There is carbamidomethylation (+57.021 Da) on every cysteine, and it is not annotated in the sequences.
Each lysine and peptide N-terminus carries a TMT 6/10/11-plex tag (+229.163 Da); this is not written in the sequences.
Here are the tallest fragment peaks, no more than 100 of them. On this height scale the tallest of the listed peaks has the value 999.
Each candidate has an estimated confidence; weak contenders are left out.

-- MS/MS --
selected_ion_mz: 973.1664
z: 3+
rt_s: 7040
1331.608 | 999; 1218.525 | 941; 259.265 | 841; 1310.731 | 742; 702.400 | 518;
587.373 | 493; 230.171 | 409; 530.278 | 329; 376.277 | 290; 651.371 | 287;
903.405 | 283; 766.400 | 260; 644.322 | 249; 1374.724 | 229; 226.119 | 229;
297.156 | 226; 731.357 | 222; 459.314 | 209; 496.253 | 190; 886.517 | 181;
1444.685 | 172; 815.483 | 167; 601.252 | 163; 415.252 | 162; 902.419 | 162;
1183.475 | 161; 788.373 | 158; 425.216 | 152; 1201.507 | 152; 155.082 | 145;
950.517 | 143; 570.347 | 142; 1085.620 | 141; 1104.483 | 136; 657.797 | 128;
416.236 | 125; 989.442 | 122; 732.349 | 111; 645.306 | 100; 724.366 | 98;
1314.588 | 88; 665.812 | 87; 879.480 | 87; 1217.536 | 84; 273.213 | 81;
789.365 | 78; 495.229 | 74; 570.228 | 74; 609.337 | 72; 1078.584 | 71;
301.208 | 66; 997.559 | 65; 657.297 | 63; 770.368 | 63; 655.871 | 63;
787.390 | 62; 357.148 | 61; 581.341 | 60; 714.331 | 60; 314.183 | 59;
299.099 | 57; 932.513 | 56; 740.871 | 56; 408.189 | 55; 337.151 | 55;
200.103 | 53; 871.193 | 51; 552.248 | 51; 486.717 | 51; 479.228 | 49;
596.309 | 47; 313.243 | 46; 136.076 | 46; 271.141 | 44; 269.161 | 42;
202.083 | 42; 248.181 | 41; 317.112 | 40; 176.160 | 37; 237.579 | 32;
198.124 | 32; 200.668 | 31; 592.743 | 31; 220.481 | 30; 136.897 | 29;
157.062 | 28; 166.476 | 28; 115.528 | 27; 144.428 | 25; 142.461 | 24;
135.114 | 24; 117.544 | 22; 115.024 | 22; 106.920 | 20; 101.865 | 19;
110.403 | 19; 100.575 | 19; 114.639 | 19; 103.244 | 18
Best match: AN(deam)NNSGNSN(deam)NLLVPGAAQAIDQM(ox)K (uncertain, 40%) or ANN(deam)NSGNSN(deam)NLLVPGAAQAIDQM(ox)K (outside chance, 35%) or AN(deam)NNSGNSNN(deam)LLVPGAAQAIDQM(ox)K (outside chance, 10%) or ANN(deam)NSGNSNN(deam)LLVPGAAQAIDQM(ox)K (outside chance, 10%)
Same sequence; the site is what is uncertain.
Organism: Bacillus subtilis
Fragment ions, assuming the first: 155.082 -> internal PG, 200.103 -> internal AQ, 202.083 -> internal NS, 226.119 -> internal PGA, 230.171 -> tag ion, 271.141 -> internal AAQ, 273.213 -> a1, 297.156 -> internal PGAA, 299.099 -> internal NSN(deam)-H2O, 301.208 -> b1, 317.112 -> internal NSN(deam), 376.277 -> y1, 416.236 -> b2, 425.216 -> internal PGAAQ, 459.314 -> y2-CH4SO, 496.253 -> internal PGAAQA, 530.278 -> b3, 587.373 -> y3-CH4SO, 644.322 -> b4, 651.371 -> y3, 702.400 -> y4-CH4SO, 714.331 -> b5-NH3, 731.357 -> b5, 766.400 -> y4, 770.368 -> b6-H2O, 788.373 -> b6, 815.483 -> y5-CH4SO, 879.480 -> y5, 886.517 -> y6-CH4SO, 902.419 -> b7, 932.513 -> y6-H2O, 950.517 -> y6, 989.442 -> b8, 1078.584 -> y7, 1085.620 -> y8-CH4SO, 1104.483 -> b9, 1201.507 -> b10-NH3, 1218.525 -> b10, 1310.731 -> y11-CH4SO, 1314.588 -> b11-NH3, 1331.608 -> b11, 1374.724 -> y11, 1444.685 -> b12

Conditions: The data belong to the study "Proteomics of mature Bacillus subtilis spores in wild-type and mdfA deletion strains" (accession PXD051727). Derived from Bacillus subtilis PY79. The proteins had been digested by trypsin. The instrument was Orbitrap Fusion.